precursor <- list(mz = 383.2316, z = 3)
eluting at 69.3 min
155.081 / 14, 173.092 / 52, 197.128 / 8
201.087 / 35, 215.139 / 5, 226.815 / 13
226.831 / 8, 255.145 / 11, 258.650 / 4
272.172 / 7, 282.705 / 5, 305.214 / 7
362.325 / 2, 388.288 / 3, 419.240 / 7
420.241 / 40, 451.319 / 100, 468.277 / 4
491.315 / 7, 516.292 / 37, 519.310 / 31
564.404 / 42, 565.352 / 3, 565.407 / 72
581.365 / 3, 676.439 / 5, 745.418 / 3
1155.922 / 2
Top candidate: (+304.21)-DVIPFPR (confidence 99%)
Mods: a TMTpro tag on the N-terminus
Formula: C48[13C]7H87N11[15N]2O13
Mass error: +0.7 ppm
Share of listed intensity explained: 29%
Backbone bonds with an ion: 5 of 6
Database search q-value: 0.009
Organism: Bdellovibrio bacteriovorus
Neutral mass: 1146.673 Da
Residues the ladder does not order: P6-R7
Assignments: y2-NH3+ 255.145, y4++ 258.650, y2+ 272.172, cleaved tag 305.214, y3+ 419.240, b1+ 420.241, a2+ 491.315, y4+ 516.292, b2+ 519.310

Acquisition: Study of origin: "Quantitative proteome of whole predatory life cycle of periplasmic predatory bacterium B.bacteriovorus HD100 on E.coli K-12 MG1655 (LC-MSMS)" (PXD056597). The sample was prepared from Bdellovibrio bacteriovorus HD100. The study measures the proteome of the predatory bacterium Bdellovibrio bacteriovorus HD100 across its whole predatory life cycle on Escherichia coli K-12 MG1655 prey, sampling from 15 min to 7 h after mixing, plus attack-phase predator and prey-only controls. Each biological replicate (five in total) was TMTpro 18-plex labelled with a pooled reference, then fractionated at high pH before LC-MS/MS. Sample details: strain: HD100 and K-12 MG1655; material: cell pellet; genotype: wild type; medium: Ca/HEPES buffer. Cleavage enzyme: trypsin. Acquired on Orbitrap Fusion Lumos.